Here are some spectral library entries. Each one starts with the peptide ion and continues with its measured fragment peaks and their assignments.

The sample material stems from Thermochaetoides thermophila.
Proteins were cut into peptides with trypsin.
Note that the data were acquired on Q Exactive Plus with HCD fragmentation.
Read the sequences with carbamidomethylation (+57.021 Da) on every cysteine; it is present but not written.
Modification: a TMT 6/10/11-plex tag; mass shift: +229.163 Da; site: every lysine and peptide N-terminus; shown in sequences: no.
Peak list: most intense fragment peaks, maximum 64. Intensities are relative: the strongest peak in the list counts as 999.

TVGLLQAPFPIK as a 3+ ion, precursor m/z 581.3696
120.0805 | 40 immonium F; 141.1019 | 13 internal AP-28; 169.0969 | 34 internal AP; 172.1077 | 16 internal QA-28; 173.4635 | 31;
173.4730 | 14; 183.1487 | 54 internal PI-28; 200.1026 | 19 internal QA; 211.1437 | 18 internal PI; 217.1330 | 220 internal PF-28;
230.1696 | 48 tag ion; 242.1493 | 62 internal LQ; 245.1277 | 96 internal PF; 293.2073 | 11; 293.7090 | 237 y3^2+;
300.6985 | 18; 316.1646 | 11 internal APF; 331.2165 | 28 b1; 342.1804 | 10 internal PFP; 357.2407 | 86;
367.2426 | 26 y4^2+; 375.2718 | 18; 376.2746 | 281 y1; 415.7687 | 16 y5^2+; 421.2696 | 25;
430.2853 | 44 b2; 456.7887 | 35; 487.3067 | 151 b3; 489.3585 | 135 y2; 572.3961 | 79 a4;
585.4086 | 39; 586.4114 | 999 y3; 599.3887 | 34; 600.3904 | 740 b4; 685.4802 | 31 a5;
712.4736 | 24; 713.4747 | 447 b5; 730.5024 | 42; 733.4800 | 136 y4; 813.5380 | 47 a6;
829.5314 | 19; 830.5325 | 374 y5; 840.5331 | 18; 841.5330 | 364 b6; 868.5846 | 12;
884.5762 | 26 a7; 895.5424 | 10 b7-17; 901.5688 | 48 y6; 911.5680 | 14; 912.5703 | 299 b7;
1156.6904 | 15 b9
ID confidence: 0.99

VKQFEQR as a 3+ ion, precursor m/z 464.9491
110.0711 | 60; 112.0867 | 46 immonium R-17; 116.0704 | 31; 120.0806 | 42 immonium F; 158.0920 | 61 y1-17;
175.1186 | 266 y1; 230.1697 | 378 tag ion; 248.1802 | 85; 269.1234 | 37; 286.1504 | 57 y2-17;
301.2428 | 45 a1; 303.1767 | 415 y2; 315.2584 | 54; 329.2379 | 53 b1; 334.7176 | 75;
343.2530 | 65; 343.7509 | 80 b2^2+; 361.0247 | 59; 376.2749 | 127; 384.2516 | 150;
393.7822 | 43; 400.2752 | 40; 407.7802 | 177 b3^2+; 429.2668 | 35; 429.6011 | 52;
432.7597 | 439; 433.2955 | 33; 455.7564 | 32; 457.2971 | 85; 459.2759 | 37 parent-17^3+;
459.6095 | 37 parent-17^3+ isotope; 467.3165 | 141; 472.8010 | 34 b4-17^2+; 473.3274 | 155; 481.3143 | 177 b4^2+;
491.3020 | 126; 531.8384 | 201; 532.8044 | 122 y6^2+; 545.3350 | 51; 545.8359 | 517 b5^2+;
554.3506 | 49; 556.3647 | 43; 577.3171 | 33; 579.2881 | 43 y4; 582.3391 | 113;
587.3701 | 116; 595.8675 | 63; 609.8646 | 104 b6^2+; 610.8514 | 74; 611.3504 | 79;
617.8573 | 163; 618.3576 | 478; 618.8608 | 485; 619.3628 | 637; 619.8619 | 999;
633.8597 | 35; 700.4551 | 39; 771.4930 | 37; 772.4943 | 139; 774.5024 | 113;
936.5492 | 65; 1078.5825 | 67; 1082.6061 | 69; 1084.5990 | 126
ID confidence: 0.99

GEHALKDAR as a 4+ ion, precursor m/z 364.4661
110.0710 | 999 immonium H; 112.0866 | 40 immonium R-17; 114.0659 | 23; 115.0862 | 23; 116.0703 | 30;
156.0761 | 17; 157.1331 | 50; 158.0919 | 76 y1-17; 167.0923 | 26; 173.4670 | 29;
175.1185 | 213 y1; 209.1033 | 17 internal HA; 221.1031 | 22; 229.1289 | 65 y2-17; 229.1659 | 17;
230.1695 | 283 tag ion; 246.1553 | 798 y2; 248.1799 | 75; 254.1468 | 141; 259.1959 | 46 a1;
263.1519 | 394; 268.1438 | 51 b3-18^2+; 277.1493 | 322 b3^2+; 287.1907 | 201 b1; 312.6681 | 42 b4^2+;
330.2689 | 17; 344.1550 | 18 y3-17; 347.2110 | 23 y7^3+; 358.2269 | 28; 359.7231 | 48 y4^2+;
361.1820 | 41 y3; 376.2740 | 37; 386.2586 | 48; 387.2359 | 19; 388.2381 | 504 a2;
403.9041 | 29 b7^3+; 415.2292 | 36; 416.2336 | 953 b2; 416.2653 | 164 y5^2+; 432.2499 | 20;
440.2689 | 18; 451.7834 | 218 y6^2+; 463.3076 | 24; 471.3483 | 21 internal LK; 473.2911 | 152 internal KD;
501.2862 | 29; 514.3910 | 28; 520.3139 | 20 y7^2+; 525.2968 | 70 a3; 535.2812 | 19 b3-18;
542.3848 | 35 internal ALK; 553.2921 | 159 b3; 563.3221 | 16; 586.3749 | 223 internal LKD; 624.3271 | 41 b4;
657.4126 | 257 internal ALKD; 673.3976 | 20; 674.3929 | 35; 676.4067 | 51; 701.4078 | 17 y4-17;
730.4183 | 24; 745.4308 | 58; 747.4445 | 70; 748.4445 | 71
ID confidence: 0.99

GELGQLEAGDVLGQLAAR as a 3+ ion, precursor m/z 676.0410
101.0708 | 33 immonium Q; 102.0547 | 50 immonium E; 110.0710 | 37; 120.0805 | 87; 136.0753 | 35;
159.0913 | 36; 173.4703 | 58; 175.1185 | 104 y1; 183.1488 | 43; 186.0868 | 60 internal GQ;
214.1545 | 88; 230.1697 | 89 tag ion; 243.1331 | 104 internal EL; 244.0921 | 68 internal AGD; 246.1553 | 71 y2;
248.1799 | 73; 254.1491 | 30; 293.6722 | 43; 299.1702 | 50 internal LGQ; 302.1859 | 51;
317.1916 | 61 y3; 355.1237 | 32; 357.7017 | 78; 373.1337 | 36 internal EAGD; 376.2746 | 99;
414.2437 | 104; 416.2329 | 75 b2; 430.2763 | 72 y4; 472.3377 | 78; 473.3280 | 46;
478.7650 | 86; 507.2936 | 149; 529.3172 | 179 b3; 558.3340 | 74 y5; 563.3376 | 124;
586.3378 | 178 b4; 603.3640 | 64; 615.3560 | 604 y6; 642.4170 | 48; 648.4279 | 27;
654.4409 | 26; 659.3566 | 28; 686.4009 | 93 a5; 709.3423 | 29; 713.3962 | 35;
714.3970 | 999 b5; 728.4405 | 489 y7; 799.4868 | 39 a6; 827.4872 | 332 b6; 897.5412 | 43;
916.5340 | 34; 942.5355 | 119 y9; 943.5552 | 52; 943.6552 | 50; 944.6713 | 29;
956.5229 | 186 b7; 996.6095 | 40; 999.5564 | 334 y10; 1013.5816 | 31; 1027.5623 | 40 b8;
1070.5935 | 213 y11; 1181.6211 | 27; 1199.6141 | 298 b10; 1298.6765 | 35 b11
ID confidence: 0.99

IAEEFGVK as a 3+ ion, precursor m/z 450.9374
102.0548 | 46 immonium E; 110.0710 | 29; 120.0805 | 829 immonium F; 120.0848 | 10; 157.0968 | 20 internal GV;
173.4650 | 18; 175.1186 | 18; 176.1593 | 19; 177.1018 | 14 internal FG-28; 205.0967 | 32 internal FG;
230.1696 | 183 tag ion; 231.1120 | 23; 238.1750 | 13 y2^2+; 241.0814 | 25; 248.1801 | 75;
315.2583 | 72 a1; 329.2379 | 21; 331.2535 | 16; 342.1434 | 10; 343.2531 | 145 b1;
359.2484 | 19 y1-17; 375.2723 | 37; 376.2746 | 999 y1; 386.2954 | 23 a2; 400.2742 | 13;
414.2902 | 242 b2; 472.3225 | 20; 474.3415 | 14; 475.3430 | 250 y2; 514.3554 | 12 y3-18;
515.3006 | 22; 515.3384 | 86 a3; 531.3616 | 28; 532.3644 | 742 y3; 542.3292 | 24;
543.3328 | 572 b3; 585.4070 | 25; 625.3715 | 13; 626.3688 | 17; 644.3806 | 241 a4;
654.3647 | 57 b4-18; 656.4447 | 12; 671.3729 | 41; 672.3754 | 981 b4; 679.4329 | 93 y4;
727.4816 | 21; 728.4811 | 48; 730.4897 | 22; 772.5008 | 10; 790.4565 | 11 y5-18;
791.4487 | 51 y5-17; 819.4441 | 104 b5; 848.4713 | 13 a6; 858.4538 | 26 b6-18; 875.4619 | 12;
876.4651 | 255 b6
ID confidence: 0.99